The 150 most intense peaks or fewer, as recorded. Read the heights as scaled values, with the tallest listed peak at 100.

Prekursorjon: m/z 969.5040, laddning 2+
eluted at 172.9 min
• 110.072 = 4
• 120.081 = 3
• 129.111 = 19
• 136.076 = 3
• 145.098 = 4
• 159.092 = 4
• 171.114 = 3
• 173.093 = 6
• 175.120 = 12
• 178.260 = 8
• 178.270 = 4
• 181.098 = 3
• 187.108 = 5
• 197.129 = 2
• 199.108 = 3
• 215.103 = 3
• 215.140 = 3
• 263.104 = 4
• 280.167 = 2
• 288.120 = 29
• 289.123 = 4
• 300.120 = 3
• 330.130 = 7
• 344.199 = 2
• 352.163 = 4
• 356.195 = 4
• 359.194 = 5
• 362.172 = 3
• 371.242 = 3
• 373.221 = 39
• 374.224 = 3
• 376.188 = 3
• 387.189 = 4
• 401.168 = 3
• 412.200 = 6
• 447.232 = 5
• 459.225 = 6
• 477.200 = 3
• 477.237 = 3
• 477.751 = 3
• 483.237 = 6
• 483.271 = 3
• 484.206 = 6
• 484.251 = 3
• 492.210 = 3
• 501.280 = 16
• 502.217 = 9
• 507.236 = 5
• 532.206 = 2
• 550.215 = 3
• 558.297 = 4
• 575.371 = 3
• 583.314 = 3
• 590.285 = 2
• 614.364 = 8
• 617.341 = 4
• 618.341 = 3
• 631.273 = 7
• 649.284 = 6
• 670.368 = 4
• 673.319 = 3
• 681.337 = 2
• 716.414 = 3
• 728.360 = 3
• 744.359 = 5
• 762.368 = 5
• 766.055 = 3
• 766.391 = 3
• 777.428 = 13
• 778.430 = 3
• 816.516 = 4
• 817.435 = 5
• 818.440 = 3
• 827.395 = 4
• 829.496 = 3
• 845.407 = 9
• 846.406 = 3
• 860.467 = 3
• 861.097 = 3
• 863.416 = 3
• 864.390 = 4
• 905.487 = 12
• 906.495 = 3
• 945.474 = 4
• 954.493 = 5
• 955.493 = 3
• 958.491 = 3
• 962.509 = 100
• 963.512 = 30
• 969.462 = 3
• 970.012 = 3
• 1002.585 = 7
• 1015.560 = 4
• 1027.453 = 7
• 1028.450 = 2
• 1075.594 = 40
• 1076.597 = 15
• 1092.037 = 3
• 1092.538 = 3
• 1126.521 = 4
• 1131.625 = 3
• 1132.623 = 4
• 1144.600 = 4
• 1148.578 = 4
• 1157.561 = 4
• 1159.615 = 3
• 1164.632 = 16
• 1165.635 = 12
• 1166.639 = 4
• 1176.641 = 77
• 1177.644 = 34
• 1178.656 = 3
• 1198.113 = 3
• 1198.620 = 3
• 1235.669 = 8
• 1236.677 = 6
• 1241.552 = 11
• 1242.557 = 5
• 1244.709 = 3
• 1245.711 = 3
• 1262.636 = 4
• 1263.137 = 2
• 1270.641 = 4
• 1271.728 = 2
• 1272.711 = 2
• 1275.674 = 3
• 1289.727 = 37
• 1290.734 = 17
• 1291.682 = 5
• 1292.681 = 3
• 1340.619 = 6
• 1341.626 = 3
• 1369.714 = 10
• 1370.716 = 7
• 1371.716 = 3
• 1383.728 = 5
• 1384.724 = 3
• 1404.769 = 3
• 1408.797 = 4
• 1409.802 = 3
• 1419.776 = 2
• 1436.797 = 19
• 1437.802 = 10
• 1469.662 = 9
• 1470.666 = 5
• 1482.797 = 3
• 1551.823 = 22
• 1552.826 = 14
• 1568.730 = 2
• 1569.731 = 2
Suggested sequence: TADVDFLTIGQYLQPTR
How sure: secure
Modified residues: none
Calculated mass: 1936.9894 Da
Matched intensity: 65%
Bond coverage: 14 of 16
Source protein: Lipoyl synthase (lipA, Q2K8V9)
Protein positions: 246-262
Species: Rhizobium etli
Fragment assignments: [(120.081, "immonium F"), (136.076, "immonium Y"), (145.098, "a2"), (171.114, "int IG"), (173.093, "b2"), (175.120, "y1"), (181.098, "int PT-H2O"), (187.108, "int DV-CO"), (197.129, "int LT-H2O"), (199.108, "int PT"), (215.103, "int DV"), (215.140, "int LT"), (263.104, "int DF"), (288.120, "b3"), (289.123, "b3 iso1"), (330.130, "int DVD"), (356.195, "y3-NH3"), (359.194, "a4"), (362.172, "int VDF"), (373.221, "y3"), (374.224, "y3 iso1"), (376.188, "int DFL"), (387.189, "b4"), (401.168, "int ADVD"), (477.200, "int DVDF"), (477.237, "int DFLT"), (483.271, "y4-H2O"), (484.206, "b5-H2O"), (484.251, "y4-NH3"), (501.280, "y4"), (502.217, "b5"), (614.364, "y5"), (631.273, "b6-H2O"), (649.284, "b6"), (744.359, "b7-H2O"), (762.368, "b7"), (777.428, "y6"), (778.430, "y6 iso1"), (817.435, "y14-NH3²⁺"), (845.407, "b8-H2O"), (846.406, "b8-H2O iso1"), (863.416, "b8"), (905.487, "y7"), (906.495, "y7 iso1"), (945.474, "y8-NH3"), (958.491, "b9-H2O"), (962.509, "y8"), (963.512, "y8 iso1"), (1075.594, "y9"), (1076.597, "y9 iso1"), (1159.615, "y10-NH3"), (1176.641, "y10"), (1177.644, "y10 iso1"), (1178.656, "y10 iso2"), (1289.727, "y11"), (1290.734, "y11 iso1"), (1419.776, "y12-NH3"), (1436.797, "y12"), (1437.802, "y12 iso1"), (1551.823, "y13"), (1552.826, "y13 iso1")]
Probably mixed in: GNPTVEVDVYLEDGSMGR/2 at m/z 969.45, with y5 507.236, y8 864.390, y9 1027.453, y10 1126.521, y11 1241.552, y12 1340.619, y13 1469.662, y14 1568.730

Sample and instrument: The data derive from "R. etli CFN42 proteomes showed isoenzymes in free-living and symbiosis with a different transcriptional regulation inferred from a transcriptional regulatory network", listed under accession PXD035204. In terms of species, the sample is from Rhizobium etli CFN 42. Experimental condition: strain: CFN42; material: free-living cells; setting: free-living culture; time: 6 h growth; medium: minimal medium with ammonium chloride and succinate. The proteins had been digested by trypsin. Run on LTQ, fragmented with HCD.